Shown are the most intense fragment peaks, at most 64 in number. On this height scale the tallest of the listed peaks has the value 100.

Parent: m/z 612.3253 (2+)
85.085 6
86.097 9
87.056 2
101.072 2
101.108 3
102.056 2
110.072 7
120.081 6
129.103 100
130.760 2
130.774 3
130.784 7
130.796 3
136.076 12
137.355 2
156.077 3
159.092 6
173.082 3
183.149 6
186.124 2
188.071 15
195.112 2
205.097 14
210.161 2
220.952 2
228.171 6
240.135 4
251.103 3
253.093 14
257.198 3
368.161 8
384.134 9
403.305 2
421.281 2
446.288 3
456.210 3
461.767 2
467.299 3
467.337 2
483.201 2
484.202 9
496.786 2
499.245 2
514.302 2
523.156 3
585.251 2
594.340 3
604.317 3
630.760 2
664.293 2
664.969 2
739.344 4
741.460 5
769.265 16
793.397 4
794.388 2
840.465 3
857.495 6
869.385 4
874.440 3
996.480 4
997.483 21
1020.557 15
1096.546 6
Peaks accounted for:
y1 +W 205.097
y2 +Y 368.161
y5 +QKD 739.344
y7 +KE 996.480
b2 +KV 228.171
b6 741.460
b2-H2O 210.161
b4-H2O 467.299
a1 101.108
imm Q 101.072
imm E 102.056
imm Y 136.076
imm W 159.092
Best hit: KVKEQKDYW
Assignment confidence: very high, 99%
Modifications: none
Elemental formula: C57H86N14O16
Intensity explained: 18%
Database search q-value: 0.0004
Protein's organism: Homo sapiens
Observed mass: 1222.636 Da
Order not fixed by the main ion series: K1-V2, K3-E4, Q5-K6

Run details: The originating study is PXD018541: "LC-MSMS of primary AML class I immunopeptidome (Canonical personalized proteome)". The sample was sourced from Homo sapiens. The peptides under study were measured in the absence of a protease digestion step. Measured on Q Exactive HF.